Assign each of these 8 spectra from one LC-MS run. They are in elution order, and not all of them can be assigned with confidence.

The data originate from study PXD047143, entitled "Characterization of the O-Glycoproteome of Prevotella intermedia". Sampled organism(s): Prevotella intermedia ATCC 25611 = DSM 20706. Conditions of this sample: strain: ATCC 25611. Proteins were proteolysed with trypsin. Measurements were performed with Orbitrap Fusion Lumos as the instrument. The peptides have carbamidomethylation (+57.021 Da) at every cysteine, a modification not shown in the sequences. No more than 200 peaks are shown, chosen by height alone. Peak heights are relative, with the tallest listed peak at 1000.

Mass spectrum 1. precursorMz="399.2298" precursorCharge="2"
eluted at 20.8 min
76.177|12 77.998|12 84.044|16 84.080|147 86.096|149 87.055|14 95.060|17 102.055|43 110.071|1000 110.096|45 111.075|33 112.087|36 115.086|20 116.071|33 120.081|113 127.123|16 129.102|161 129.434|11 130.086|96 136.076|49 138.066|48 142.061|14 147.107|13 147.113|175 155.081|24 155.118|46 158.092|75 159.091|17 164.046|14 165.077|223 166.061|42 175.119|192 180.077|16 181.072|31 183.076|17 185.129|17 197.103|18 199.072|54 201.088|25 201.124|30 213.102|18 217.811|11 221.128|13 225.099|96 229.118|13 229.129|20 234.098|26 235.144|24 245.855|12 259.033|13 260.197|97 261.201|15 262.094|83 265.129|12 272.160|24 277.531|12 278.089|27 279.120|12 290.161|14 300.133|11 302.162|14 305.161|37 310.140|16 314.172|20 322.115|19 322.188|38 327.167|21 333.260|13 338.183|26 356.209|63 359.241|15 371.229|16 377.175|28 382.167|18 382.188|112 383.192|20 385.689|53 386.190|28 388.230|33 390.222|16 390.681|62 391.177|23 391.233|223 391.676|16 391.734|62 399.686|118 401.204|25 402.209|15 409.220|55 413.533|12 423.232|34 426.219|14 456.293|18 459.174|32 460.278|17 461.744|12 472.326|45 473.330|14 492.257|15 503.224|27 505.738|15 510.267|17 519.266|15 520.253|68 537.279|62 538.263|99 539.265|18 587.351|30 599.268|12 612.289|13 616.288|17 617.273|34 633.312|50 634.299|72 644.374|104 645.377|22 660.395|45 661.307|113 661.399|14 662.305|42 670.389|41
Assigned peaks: none
Candidate peptides: unassigned

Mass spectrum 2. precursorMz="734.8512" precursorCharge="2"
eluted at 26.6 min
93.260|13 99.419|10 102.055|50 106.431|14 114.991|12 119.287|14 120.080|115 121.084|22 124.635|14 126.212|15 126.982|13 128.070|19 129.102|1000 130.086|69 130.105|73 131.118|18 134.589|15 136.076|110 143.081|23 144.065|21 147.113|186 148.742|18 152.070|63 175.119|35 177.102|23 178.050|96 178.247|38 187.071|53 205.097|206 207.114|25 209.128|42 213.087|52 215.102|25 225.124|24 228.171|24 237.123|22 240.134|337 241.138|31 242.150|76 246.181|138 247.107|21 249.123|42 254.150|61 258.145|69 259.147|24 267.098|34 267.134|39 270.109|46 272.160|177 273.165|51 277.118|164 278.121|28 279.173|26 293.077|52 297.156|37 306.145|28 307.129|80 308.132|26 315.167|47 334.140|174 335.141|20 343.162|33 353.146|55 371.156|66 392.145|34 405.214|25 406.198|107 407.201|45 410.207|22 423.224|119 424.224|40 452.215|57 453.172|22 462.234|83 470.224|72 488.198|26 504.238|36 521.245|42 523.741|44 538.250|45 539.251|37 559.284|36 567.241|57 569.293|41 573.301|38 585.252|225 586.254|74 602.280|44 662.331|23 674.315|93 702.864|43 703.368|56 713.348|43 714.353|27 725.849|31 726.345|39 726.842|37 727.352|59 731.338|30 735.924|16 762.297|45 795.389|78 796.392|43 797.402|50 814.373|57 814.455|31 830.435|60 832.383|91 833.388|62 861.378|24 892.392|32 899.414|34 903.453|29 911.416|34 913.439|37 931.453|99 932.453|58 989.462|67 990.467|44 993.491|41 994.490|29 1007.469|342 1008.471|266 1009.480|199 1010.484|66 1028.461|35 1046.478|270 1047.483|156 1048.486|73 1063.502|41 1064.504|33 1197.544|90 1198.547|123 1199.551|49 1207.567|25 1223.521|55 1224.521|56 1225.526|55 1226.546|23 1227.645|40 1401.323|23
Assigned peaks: none
Candidate peptides: no reliable match

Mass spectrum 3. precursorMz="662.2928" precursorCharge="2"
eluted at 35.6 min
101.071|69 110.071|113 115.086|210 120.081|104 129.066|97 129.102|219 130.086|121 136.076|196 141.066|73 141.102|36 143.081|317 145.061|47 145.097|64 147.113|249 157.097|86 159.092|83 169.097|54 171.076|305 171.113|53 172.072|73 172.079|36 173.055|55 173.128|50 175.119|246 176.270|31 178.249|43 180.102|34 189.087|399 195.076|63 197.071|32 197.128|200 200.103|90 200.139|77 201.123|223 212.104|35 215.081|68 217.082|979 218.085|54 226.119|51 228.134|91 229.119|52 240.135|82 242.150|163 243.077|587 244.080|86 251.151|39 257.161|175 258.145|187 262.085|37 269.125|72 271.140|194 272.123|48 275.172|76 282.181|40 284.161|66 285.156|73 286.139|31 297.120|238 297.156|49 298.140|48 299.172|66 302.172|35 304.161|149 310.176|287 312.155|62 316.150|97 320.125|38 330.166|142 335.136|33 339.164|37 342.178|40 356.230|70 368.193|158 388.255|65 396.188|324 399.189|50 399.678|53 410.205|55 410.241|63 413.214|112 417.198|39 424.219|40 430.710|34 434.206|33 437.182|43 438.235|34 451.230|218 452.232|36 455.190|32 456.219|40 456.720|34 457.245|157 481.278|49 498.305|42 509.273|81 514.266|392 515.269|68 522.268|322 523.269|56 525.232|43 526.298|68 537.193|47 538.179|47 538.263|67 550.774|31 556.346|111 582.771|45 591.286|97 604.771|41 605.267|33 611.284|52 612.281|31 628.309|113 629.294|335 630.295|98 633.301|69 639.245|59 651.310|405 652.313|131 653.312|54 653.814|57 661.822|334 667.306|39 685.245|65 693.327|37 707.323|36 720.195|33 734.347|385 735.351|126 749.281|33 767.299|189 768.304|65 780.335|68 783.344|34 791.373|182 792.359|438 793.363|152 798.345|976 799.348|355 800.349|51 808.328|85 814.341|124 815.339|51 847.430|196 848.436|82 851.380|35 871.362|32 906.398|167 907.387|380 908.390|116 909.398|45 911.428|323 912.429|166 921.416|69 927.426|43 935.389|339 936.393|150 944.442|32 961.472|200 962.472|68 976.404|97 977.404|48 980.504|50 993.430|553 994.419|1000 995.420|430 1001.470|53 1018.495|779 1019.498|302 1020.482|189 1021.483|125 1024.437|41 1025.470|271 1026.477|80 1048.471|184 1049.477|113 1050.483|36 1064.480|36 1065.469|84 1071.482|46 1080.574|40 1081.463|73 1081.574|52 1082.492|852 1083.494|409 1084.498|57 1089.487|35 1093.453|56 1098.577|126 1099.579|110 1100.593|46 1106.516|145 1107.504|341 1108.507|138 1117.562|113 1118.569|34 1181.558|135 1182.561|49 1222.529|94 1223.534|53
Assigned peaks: none
Candidate peptides: unidentified
Some peaks fit a peptide that may have been co-isolated: AAVGNIM[Oxidation]EAFER (2+), giving b2 143.081, y1 175.119, b3 242.150, b4 299.172, y2 304.161, b5 413.214, y3 451.230, y4 522.268, b6 526.298, y5 651.310, y6 798.345, y7 911.428, b10 1020.482, y8 1025.470, y9 1082.492, y10 1181.558

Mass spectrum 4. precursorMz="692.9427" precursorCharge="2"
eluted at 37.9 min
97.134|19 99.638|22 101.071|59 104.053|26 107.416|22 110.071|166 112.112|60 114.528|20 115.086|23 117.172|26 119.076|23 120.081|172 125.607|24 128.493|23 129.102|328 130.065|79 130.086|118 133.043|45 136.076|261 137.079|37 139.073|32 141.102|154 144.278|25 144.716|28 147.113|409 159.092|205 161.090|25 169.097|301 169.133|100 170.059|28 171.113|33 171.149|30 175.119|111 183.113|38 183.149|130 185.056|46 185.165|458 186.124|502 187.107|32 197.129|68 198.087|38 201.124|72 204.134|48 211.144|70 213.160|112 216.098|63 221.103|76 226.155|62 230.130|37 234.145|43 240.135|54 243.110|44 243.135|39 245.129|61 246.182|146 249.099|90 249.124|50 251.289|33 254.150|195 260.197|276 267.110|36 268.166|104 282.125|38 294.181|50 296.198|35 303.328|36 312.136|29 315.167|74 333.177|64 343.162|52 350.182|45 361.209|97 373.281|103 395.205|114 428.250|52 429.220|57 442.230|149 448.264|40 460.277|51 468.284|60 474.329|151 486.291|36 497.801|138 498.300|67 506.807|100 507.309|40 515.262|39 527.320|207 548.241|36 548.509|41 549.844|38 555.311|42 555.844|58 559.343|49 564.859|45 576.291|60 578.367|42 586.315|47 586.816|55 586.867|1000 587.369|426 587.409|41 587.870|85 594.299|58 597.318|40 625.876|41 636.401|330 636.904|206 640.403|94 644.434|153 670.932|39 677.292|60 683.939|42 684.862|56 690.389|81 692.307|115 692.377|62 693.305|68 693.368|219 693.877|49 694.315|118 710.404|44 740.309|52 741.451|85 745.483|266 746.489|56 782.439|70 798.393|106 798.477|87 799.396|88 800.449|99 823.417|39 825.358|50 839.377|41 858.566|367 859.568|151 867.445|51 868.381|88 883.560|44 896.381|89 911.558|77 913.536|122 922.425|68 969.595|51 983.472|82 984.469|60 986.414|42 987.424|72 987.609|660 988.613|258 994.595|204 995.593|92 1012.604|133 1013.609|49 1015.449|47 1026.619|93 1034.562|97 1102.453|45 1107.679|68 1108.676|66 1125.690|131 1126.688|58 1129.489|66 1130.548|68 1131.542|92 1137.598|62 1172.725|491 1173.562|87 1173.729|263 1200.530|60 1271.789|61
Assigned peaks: none
Candidate peptides: no peptide assigned

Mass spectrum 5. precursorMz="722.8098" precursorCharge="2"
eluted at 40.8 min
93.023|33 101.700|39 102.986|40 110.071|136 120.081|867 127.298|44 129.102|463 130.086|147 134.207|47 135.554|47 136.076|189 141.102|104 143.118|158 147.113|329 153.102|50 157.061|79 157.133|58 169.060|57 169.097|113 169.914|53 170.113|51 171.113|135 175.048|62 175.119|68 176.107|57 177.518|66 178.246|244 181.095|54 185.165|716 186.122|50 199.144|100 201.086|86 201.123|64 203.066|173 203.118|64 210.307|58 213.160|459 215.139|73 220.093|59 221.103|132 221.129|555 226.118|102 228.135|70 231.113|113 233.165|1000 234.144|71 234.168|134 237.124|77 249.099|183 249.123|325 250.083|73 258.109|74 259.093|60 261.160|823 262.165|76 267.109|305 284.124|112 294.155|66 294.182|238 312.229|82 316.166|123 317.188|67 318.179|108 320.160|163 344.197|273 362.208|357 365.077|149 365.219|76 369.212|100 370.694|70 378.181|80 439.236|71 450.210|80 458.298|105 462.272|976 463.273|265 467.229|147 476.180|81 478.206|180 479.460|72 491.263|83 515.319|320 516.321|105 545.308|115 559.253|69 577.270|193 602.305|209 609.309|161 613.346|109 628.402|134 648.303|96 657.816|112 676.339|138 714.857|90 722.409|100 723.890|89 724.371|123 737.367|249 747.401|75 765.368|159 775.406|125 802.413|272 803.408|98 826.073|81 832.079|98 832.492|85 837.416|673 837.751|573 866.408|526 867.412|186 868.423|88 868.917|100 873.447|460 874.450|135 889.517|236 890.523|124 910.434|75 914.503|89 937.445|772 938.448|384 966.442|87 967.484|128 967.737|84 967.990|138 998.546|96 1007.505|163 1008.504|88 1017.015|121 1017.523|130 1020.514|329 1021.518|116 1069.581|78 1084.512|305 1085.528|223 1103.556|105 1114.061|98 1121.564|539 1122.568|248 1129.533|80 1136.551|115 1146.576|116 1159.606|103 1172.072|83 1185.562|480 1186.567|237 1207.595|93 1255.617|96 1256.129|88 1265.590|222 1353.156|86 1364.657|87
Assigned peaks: none
Candidate peptides: unknown
Some peaks fit a peptide that may have been co-isolated: IFTFAEQM[Oxidation]PAFK (2+), giving y1 147.113, b2 261.160, y2 294.182, b3 362.208, y3 365.219, y4 462.272, y5 609.309, y6 737.367, b7 837.416, y7 866.408, y8 937.445, y9 1084.512, y10 1185.562

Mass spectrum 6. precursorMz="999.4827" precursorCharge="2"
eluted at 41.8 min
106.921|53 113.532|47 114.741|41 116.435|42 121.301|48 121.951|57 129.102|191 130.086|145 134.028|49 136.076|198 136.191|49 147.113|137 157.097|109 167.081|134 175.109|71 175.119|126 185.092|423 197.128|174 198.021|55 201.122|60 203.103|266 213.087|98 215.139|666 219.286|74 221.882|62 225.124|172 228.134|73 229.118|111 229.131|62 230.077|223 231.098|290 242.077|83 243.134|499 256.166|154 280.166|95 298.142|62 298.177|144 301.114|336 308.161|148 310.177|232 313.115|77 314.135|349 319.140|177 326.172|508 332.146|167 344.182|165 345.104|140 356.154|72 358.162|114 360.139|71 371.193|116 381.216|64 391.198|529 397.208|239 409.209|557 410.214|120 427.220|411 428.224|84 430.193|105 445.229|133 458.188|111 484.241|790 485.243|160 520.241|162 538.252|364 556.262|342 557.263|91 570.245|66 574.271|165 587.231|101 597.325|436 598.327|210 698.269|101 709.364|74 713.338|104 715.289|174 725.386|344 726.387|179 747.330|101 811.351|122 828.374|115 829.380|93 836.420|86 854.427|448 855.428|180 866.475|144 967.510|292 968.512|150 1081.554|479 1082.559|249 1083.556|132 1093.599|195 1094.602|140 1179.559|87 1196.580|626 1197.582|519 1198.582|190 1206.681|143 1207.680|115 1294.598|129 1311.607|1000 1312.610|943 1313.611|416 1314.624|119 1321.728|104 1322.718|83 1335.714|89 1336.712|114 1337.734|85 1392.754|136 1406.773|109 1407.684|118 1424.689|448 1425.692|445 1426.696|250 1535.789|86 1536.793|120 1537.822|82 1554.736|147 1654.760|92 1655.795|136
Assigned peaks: none
Candidate peptides: no peptide assigned
Some peaks fit a peptide that may have been co-isolated: ELTTEIDNNIEQISSYK (2+), giving y1 147.113, b2 243.134, y2 310.177, b3 344.182, y3 397.208, b4 445.229, y4 484.241, b5 574.271, y5 597.325, y6 725.386, y7 854.427, y8 967.510, y9 1081.554

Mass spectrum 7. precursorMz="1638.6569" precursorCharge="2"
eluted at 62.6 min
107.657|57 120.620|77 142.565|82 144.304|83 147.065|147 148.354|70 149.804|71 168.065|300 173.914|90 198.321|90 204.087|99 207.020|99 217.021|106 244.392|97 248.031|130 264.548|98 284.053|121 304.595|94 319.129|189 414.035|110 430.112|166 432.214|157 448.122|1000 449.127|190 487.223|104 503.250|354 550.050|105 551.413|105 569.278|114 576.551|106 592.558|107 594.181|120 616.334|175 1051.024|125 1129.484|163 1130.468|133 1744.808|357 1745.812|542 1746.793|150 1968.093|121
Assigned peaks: none
Candidate peptides: no confident match

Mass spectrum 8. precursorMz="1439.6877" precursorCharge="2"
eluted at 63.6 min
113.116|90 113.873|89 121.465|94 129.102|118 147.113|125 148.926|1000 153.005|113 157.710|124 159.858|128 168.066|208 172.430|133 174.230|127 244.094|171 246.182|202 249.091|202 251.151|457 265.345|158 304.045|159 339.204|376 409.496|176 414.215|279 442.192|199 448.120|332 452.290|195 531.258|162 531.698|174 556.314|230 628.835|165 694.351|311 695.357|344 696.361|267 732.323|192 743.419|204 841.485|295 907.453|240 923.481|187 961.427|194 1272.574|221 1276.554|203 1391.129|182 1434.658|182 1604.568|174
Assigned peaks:
y1-H2O 129.102
y1 147.113
y2 246.182
b2 251.151
b3 414.215
y4 556.314
y15-H2O^2 907.453
Candidate peptides:
* LHYCSAVESYDYSLTTITFAFYVK | 0.90
Mods: only the fixed ones
Chemical formula: C135H192N28O40S
Calculated monoisotopic mass: 2877.3571 Da
Explained intensity: 18%